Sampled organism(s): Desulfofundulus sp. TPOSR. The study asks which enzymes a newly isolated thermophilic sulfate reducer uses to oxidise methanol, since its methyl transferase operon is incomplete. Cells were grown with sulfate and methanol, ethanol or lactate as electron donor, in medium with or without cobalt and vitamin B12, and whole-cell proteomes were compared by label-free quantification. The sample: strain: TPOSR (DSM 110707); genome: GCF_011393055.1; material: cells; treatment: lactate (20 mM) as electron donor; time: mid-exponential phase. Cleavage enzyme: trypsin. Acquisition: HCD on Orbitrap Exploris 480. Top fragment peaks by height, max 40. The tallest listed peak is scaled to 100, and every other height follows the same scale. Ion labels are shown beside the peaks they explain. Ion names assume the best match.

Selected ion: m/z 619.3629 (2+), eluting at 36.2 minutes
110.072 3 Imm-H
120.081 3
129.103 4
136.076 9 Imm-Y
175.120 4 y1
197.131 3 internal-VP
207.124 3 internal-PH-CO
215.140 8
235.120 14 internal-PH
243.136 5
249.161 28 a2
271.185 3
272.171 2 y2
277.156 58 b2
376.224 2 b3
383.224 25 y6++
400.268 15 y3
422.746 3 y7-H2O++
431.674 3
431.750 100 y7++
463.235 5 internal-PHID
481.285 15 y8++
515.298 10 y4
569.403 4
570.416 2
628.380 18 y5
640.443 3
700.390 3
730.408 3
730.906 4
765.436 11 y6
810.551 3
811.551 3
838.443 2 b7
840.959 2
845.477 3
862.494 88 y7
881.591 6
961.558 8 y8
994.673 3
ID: LYVPHIDKPR, probability 0.90
Mass error: +10.8 ppm; Intensity explained: 87%; Backbone bonds with an ion: 8 of 9; Order not fixed by the main ion series: L1-Y2